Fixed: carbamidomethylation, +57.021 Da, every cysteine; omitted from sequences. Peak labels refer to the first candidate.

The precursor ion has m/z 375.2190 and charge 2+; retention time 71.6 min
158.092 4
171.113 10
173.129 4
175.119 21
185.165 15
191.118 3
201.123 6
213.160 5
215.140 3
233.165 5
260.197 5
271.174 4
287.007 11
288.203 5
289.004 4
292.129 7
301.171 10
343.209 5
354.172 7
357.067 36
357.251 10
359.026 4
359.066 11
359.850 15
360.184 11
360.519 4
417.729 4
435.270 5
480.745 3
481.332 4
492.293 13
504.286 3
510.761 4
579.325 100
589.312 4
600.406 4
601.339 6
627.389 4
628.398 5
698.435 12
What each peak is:
- y_1+, 175.119
- y_2+, 288.203
- y_3+, 435.270
- y_4+, 492.293
- y_5+, 579.325
- b_2+, 171.113
- y_1-NH3+, 158.092
- y_2-NH3+, 271.174
- internal IS-CO, 173.129
- internal IS, 201.123
- internal SGF, 292.129
ID: GISGFLR
Confidence: fairly high
Competing matches: GISGFIR, very low
Leucine and isoleucine cannot be told apart here.
Elemental formula: C34H56N10O9; Calculated mass: 748.4232 Da; Residues whose order the peaks leave open: G1-I2

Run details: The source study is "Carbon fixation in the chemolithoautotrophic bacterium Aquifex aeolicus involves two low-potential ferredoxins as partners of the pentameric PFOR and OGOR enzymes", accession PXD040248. Source organism: Aquifex aeolicus. The proteins underwent trypsin digestion. Spectra from Q Exactive, fragmentation method HCD.